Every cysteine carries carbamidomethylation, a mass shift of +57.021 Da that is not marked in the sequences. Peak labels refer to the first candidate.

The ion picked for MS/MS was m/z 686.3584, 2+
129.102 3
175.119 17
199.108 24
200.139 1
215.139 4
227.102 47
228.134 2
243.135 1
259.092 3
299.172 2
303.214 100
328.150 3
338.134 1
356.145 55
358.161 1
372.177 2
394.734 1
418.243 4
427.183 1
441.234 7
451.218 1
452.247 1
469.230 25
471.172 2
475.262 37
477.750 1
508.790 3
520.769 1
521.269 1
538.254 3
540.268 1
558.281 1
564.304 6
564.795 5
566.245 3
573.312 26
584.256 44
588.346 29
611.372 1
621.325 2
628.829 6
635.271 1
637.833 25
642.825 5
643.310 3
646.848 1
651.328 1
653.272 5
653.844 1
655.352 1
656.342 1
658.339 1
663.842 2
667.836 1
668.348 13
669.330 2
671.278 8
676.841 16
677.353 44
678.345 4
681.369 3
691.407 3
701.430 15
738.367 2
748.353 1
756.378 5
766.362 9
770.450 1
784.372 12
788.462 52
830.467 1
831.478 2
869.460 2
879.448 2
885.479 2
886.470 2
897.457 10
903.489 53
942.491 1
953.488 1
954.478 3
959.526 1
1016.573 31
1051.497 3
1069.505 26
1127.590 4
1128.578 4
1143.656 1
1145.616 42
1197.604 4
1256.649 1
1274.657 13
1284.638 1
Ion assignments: y1 = 175.12, y2 = 303.21, y3 = 418.24, y4 = 475.26, y5 = 588.35, y6 = 701.43, y7 = 788.46, y7++ = 394.73, y8 = 903.49, y8++ = 452.25, y9 = 1016.57, y9++ = 508.79, y10 = 1145.62, y10++ = 573.31, y11 = 1274.66, y11++ = 637.83, b2 = 227.10, b3 = 356.15, b4 = 469.23, b5 = 584.26, b7 = 784.37, b8 = 897.46, b9 = 954.48, b10 = 1069.51, b11 = 1197.60, y7-H2O = 770.45, y8-H2O = 885.48, y8-NH3 = 886.47, y10-H2O++ = 564.30, y10-NH3++ = 564.80, y11-H2O = 1256.65, y11-H2O++ = 628.83, b3-H2O = 338.13, b4-H2O = 451.22, b5-H2O = 566.25, b6-H2O = 653.27, b7-H2O = 766.36, b8-H2O = 879.45, b10-H2O = 1051.50, a2 = 199.11, a3 = 328.15, a4 = 441.23, a7 = 756.38, a8 = 869.46, precursor-H2O++ = 677.35, EL-CO internal = 215.14, EL internal = 243.14, EE internal = 259.09, ELD internal = 358.16, EEL internal = 372.18
Suggested sequence: PEELDSLIGDKR
ID confidence: near certain, 99%
Modified residues: none; Molecular formula: C58H98N16O22; Calculated monoisotopic mass: 1370.7042 Da; Share of listed intensity explained: 88%; Backbone bonds with an ion: 11 of 11; Observed mass: 1370.702 Da; Residues whose order the peaks leave open: none

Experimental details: Peptides were fragmented with HCD. Sample: chemically synthesised peptides.